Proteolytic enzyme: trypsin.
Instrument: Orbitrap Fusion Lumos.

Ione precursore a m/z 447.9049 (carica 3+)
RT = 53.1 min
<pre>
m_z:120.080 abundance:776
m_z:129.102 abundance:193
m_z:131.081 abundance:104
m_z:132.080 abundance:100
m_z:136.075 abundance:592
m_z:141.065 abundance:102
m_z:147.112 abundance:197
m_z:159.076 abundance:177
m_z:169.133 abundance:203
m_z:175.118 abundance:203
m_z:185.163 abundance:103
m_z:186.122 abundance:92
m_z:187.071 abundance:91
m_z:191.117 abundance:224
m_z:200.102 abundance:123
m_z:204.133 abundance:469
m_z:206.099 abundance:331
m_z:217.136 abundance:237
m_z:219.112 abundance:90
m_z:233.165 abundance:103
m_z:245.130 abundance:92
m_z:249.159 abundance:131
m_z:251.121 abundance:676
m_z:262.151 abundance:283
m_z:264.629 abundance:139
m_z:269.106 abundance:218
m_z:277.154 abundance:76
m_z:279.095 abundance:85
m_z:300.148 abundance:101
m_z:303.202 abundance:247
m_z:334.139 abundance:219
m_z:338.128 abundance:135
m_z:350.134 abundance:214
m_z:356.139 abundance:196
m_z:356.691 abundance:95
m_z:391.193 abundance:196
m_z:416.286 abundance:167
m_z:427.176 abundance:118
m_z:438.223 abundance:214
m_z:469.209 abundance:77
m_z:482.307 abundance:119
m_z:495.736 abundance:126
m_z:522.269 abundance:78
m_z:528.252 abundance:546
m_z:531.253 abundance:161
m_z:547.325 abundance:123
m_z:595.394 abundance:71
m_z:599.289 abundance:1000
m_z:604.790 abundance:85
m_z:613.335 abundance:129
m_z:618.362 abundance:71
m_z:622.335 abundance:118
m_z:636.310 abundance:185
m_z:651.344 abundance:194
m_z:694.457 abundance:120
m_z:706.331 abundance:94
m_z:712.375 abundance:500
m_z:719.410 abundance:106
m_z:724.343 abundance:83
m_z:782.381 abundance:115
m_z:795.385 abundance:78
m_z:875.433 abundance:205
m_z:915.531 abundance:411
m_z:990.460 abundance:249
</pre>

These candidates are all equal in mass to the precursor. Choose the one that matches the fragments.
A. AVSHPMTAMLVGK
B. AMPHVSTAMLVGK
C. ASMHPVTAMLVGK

Choice C (ASMHPVTAMLVGK). Matches among the b and y ions: 9 for A, 9 for B and 12 for C.

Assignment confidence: near certain, 99%
Interpreted peaks:
147.112 y1
204.133 y2
303.202 y3
416.286 y4
547.325 y5
618.362 y6
719.410 y7
915.531 y9
159.076 b2
427.176 b4
724.343 b7
795.385 b8
129.102 y1-18
186.122 y2-18
141.065 b2-18
706.331 b7-18
131.081 a2
Likely also present: MFADYLAHESR (3+, m/z 447.21): y1 175.118, y2 262.151, y3 391.193, y4 528.252, y5 599.289, y6 712.375, y7 875.433, y8 990.460